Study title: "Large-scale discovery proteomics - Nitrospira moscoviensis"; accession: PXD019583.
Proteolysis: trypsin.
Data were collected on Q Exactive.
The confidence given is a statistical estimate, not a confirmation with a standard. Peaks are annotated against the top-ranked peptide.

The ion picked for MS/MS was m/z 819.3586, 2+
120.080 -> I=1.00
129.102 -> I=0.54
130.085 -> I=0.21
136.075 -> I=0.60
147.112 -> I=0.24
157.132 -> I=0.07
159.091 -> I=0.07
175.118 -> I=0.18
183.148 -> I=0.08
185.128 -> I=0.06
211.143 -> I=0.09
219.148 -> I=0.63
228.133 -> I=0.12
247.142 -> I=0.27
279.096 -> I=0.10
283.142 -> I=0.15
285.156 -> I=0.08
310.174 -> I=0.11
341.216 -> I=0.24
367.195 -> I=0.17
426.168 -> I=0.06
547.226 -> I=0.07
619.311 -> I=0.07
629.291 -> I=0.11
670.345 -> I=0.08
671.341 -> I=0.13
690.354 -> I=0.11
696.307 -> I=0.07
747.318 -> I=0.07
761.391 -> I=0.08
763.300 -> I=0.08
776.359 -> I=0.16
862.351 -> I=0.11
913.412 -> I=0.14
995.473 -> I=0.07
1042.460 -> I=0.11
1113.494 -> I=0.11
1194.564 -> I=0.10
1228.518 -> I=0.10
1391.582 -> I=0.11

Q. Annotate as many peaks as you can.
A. 147.11 is y1 | 310.17 is y2 | 367.20 is y3 | 629.29 is y5 | 776.36 is y6 | 913.41 is y7 | 1042.46 is y8 | 1113.49 is y9 | 1228.52 is y10 | 1391.58 is y11 | 247.14 is b2 | 129.10 is y1-H2O | 130.09 is y1-NH3 | 219.15 is a2 | 279.10 is int(YD) | 547.23 is int(HFFD) | 120.08 is F immonium | 136.08 is Y immonium

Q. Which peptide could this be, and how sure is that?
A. VFYDAEHFFDGYK (90%)